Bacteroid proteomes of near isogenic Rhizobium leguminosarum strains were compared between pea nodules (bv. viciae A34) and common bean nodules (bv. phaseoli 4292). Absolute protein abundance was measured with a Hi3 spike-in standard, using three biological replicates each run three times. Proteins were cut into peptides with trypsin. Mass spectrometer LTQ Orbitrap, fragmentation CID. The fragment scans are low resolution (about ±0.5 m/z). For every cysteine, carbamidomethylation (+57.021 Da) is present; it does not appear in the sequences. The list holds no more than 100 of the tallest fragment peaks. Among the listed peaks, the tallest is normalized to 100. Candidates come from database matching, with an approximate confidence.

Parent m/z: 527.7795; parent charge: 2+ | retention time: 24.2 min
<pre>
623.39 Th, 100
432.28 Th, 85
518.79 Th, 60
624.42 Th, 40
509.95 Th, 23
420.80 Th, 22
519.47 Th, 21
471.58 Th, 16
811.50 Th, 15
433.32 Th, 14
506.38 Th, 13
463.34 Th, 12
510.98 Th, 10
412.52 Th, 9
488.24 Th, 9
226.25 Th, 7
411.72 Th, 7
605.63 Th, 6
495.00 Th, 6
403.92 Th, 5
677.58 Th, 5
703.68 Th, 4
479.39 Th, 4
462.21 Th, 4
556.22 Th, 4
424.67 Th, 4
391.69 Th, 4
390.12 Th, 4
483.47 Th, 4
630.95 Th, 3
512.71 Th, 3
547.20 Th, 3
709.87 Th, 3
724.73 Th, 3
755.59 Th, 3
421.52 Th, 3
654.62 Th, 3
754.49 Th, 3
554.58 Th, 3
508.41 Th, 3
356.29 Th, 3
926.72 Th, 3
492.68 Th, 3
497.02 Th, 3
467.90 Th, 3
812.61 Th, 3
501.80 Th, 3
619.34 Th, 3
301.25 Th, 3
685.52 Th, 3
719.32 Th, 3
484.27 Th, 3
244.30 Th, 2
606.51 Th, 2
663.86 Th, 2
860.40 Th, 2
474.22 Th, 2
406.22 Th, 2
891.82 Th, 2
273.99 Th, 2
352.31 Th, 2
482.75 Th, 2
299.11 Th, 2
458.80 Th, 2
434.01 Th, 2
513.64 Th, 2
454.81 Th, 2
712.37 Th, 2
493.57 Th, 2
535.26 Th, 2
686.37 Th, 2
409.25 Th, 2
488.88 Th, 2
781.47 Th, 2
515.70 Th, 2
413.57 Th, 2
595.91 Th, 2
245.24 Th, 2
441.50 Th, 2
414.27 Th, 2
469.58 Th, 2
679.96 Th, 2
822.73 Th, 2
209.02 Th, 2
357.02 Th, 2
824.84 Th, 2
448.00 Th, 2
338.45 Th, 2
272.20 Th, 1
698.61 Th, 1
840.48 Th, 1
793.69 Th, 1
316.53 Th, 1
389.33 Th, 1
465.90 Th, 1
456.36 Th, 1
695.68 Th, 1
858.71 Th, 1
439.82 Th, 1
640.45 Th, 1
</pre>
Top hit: LTHRDMGPK
Conf.: firm, 99%
PTMs: none
Molecular formula: C44H75N15O13S
Error: +5.2 ppm
Explained intensity: 56%
Backbone bonds with an ion: 6 of 8
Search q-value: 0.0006
Source protein: Catalase-peroxidase (katG, A0A8G2ML40)
Species: Rhizobium leguminosarum
Neutral mass: 1053.544 Da
Peak identities: y2-H2O = 226.25 | y2 = 244.30 | y3 = 301.25 | y7++ = 420.80 | y4 = 432.28 | y4 isotope = 433.32 | y8++ = 471.58 | b4 = 508.41 | prec-H2O++ = 518.79 | b5 = 623.39 | b5 isotope = 624.42 | b6 = 754.49 | b7 = 811.50 | b7 isotope = 812.61